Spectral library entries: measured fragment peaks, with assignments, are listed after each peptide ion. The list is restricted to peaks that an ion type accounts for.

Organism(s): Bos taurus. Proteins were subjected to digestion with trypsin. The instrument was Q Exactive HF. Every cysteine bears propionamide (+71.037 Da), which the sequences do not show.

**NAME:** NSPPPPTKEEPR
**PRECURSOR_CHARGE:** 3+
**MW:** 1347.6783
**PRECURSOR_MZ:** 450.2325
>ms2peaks
  102.055=7% imm. E
  174.088=35% a2
  175.119=23% y1
  195.113=19% PP internal
  202.082=21% b2
  272.172=44% y2
  383.208=36% y3-H2O
  428.729=18% y7 2+
  477.256=81% y8 2+
  525.782=100% y9 2+
  530.256=15% y4
  574.305=35% y10 2+
  856.455=11% y7
  953.507=27% y8
Assignment confidence: near certain, 99%

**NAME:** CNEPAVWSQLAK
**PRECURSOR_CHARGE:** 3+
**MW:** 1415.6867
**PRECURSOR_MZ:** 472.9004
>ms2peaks
  101.071=21% imm. Q
  102.055=19% imm. E
  129.102=60% y1-H2O
  130.087=14% y1-NH3
  147.113=20% y1
  159.092=35% imm. W
  201.123=100% y2-NH3
  218.149=13% y2
  331.231=12% y3
  418.139=35% b3
  546.323=23% y5
  586.225=16% b5
  732.399=28% y6
Assignment confidence: very likely, 90%

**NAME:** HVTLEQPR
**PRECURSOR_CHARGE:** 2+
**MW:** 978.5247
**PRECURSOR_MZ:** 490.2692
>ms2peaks
  70.066=4% imm. P
  72.081=6% imm. V
  74.060=2% imm. T
  84.045=2% imm. E-H2O
  86.097=8% imm. L/I
  102.055=1% imm. E
  110.072=81% imm. H
  175.119=5% y1
  183.113=2% VT-H2O internal
  201.122=2% VT internal
  209.140=100% a2
  237.135=73% b2
  255.145=9% y2-NH3
  272.171=4% y2
  338.181=3% b3
  383.204=2% y3-NH3
  400.228=7% y3
  481.264=12% prec-H2O 2+
  529.270=5% y4
  642.357=9% y5
  708.369=1% b6
  725.392=4% y6-H2O
  743.404=87% y6
  842.473=25% y7
Assignment confidence: near certain, 99%

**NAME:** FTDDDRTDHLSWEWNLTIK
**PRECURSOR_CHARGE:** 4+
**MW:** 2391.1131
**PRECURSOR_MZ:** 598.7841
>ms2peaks
  221.128=83% a2
  242.186=37% y2-H2O
  249.123=62% b2
  260.197=70% y2
  361.245=43% y3
  474.327=26% y4
  552.222=57% b9 2+
  588.376=67% y5
  608.771=25% b10 2+
  643.276=47% b11-H2O 2+
  652.271=35% b11 2+
  715.337=25% y17 3+
  736.310=48% b12-H2O 2+
  745.320=24% b12 2+
  749.017=35% y18 3+
  774.451=100% y6
  809.845=41% b13 2+
  903.494=58% y7
  966.382=28% b8
  1089.566=40% y8
  1176.604=60% y9
Assignment confidence: near certain, 99%

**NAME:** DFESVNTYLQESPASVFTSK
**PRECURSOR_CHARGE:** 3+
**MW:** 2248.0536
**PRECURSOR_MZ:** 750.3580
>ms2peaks
  169.097=4% PA internal
  198.088=4% NT-H2O internal
  216.098=7% NT internal
  234.145=9% y2
  235.107=100% a2
  238.120=3% SPA-H2O internal
  242.150=13% LQ internal
  256.129=5% SPA internal
  258.108=11% QE internal
  263.102=41% b2
  265.119=3% TY internal
  277.119=5% FE internal
  327.130=3% QES-H2O internal
  335.193=12% y3
  345.141=5% QES internal
  361.151=5% NTY-H2O internal
  371.193=6% LQE internal
  379.160=9% NTY internal
  392.145=15% b3
  409.725=4% y8-H2O 2+
  418.728=28% y8 2+
  461.165=20% b4-H2O
  462.246=4% y9 2+
  464.250=4% y4-H2O
  479.176=8% b4
  482.261=27% y4
  492.244=6% NTYL internal
  560.234=11% b5-H2O
  578.248=4% b5
  581.329=8% y5
  581.788=7% y11-H2O 2+
  668.361=20% y6
  739.397=14% y7
  775.324=9% b7-H2O
  793.334=9% b7
  836.450=79% y8
  923.481=44% y9
  1034.505=8% y10-H2O
  1052.524=33% y10
  1162.580=3% y11-H2O
  1163.557=18% y11-NH3
  1180.584=14% y11
  1293.670=12% y12
Assignment confidence: near certain, 99%